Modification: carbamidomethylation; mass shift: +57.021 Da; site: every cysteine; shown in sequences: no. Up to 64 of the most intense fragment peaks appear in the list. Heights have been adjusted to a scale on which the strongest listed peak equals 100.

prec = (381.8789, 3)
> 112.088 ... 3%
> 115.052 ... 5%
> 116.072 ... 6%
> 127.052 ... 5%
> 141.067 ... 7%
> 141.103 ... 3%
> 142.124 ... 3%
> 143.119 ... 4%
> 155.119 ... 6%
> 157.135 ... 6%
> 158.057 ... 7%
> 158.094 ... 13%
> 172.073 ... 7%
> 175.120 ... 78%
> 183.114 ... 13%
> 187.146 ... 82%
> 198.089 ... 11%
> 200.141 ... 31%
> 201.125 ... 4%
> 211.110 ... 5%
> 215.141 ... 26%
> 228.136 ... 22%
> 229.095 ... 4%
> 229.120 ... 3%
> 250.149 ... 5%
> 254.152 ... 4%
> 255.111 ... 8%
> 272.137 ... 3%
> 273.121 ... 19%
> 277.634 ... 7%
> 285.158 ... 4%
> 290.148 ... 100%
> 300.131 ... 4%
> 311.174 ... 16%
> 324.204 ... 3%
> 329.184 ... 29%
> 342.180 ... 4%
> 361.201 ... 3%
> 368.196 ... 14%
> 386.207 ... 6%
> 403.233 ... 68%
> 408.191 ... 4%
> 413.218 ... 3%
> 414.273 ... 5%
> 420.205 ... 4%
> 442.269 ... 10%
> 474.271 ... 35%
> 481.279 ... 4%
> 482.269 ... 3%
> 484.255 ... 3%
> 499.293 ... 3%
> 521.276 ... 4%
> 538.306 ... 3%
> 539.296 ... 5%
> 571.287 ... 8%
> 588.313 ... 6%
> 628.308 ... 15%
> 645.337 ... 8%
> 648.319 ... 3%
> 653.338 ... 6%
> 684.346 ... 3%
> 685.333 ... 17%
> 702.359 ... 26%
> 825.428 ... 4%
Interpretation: TLNLGGNALDR
Conf.: 99%
PTMs: none
Formula: C47H82N16O17
Monoisotopic mass: 1142.6044 Da
Explained intensity: 82%
From protein: Nyctalopin (NYX, Q9GZU5)
Protein positions: 253-263
Precursor neutral mass: 1142.615 Da
Stretches of unproven order: T1-L2
Explained peaks:
m/z 175.120: y1
m/z 290.148: y2
m/z 403.233: y3
m/z 474.271: y4
m/z 588.313: y5
m/z 645.337: y6
m/z 702.359: y7
m/z 215.141: b2
m/z 329.184: b3
m/z 442.269: b4
m/z 499.293: b5
m/z 158.094: y1-NH3
m/z 272.137: y2-H2O
m/z 273.121: y2-NH3
m/z 386.207: y3-NH3
m/z 571.287: y5-NH3
m/z 628.308: y6-NH3
m/z 684.346: y7-H2O
m/z 685.333: y7-NH3
m/z 311.174: b3-H2O
m/z 481.279: b5-H2O
m/z 482.269: b5-NH3
m/z 538.306: b6-H2O
m/z 187.146: a2
m/z 414.273: a4
m/z 115.052: internal GG
m/z 172.073: internal GN
m/z 200.141: internal LN-CO
m/z 201.125: internal LD-CO
m/z 228.136: internal LN
m/z 229.095: internal GGN
m/z 229.120: internal LD
m/z 285.158: internal NLG
m/z 300.131: internal GGNA
m/z 342.180: internal NLGG
m/z 112.088: immonium R-NH3

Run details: The material is from Homo sapiens. Digestion enzyme: trypsin. Method used for fragmentation: HCD.